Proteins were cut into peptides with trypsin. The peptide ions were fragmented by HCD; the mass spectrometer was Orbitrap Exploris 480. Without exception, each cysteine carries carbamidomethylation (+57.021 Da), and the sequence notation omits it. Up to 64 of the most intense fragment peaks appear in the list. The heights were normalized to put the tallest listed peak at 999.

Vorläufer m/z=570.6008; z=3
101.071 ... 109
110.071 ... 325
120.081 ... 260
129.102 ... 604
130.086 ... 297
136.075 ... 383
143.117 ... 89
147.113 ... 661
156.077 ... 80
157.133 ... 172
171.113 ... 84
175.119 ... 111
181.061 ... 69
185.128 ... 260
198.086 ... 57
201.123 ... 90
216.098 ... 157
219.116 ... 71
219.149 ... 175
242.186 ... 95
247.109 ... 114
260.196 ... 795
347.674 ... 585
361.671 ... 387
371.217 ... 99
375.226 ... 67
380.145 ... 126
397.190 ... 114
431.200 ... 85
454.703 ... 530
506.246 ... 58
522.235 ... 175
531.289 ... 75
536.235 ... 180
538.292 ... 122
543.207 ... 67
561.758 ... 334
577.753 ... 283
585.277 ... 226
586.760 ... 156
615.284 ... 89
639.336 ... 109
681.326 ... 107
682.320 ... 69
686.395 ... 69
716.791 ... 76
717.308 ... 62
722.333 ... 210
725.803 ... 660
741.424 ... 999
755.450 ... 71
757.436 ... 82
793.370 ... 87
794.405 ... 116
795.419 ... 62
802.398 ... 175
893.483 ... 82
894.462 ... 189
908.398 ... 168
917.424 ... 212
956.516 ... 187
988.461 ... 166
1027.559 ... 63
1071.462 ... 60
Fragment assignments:
147.11,y1
260.20,y2
375.23,y3
639.34,y5
802.40,y6
917.42,y7
988.46,y8
431.20,b3
585.28,b5
722.33,b6
361.67,b6++
793.37,b7
397.19,b7++
908.40,b8
454.70,b8++
1071.46,b9
536.24,b9++
586.76,b10++
725.80,b12++
129.10,y1-H2O
130.09,y1-NH3
242.19,y2-H2O
577.75,b10-H2O++
716.79,b12-H2O++
247.11,a2
380.15,internal DYT
543.21,internal DYTY
101.07,immonium Q
110.07,immonium H
136.08,immonium Y
ID: [Gln->pyro-Glu]-QYRPGHADYTYDLK (0.99)
PTMs: cyclisation to pyroglutamate on the N-terminus
Formula: C78H108N20O24
Theoretical neutral mass: 1708.7845 Da
Mass error: -2.3 ppm
Neutral mass: 1708.781 Da
Order taken from the database: Q1-R3, P4-G5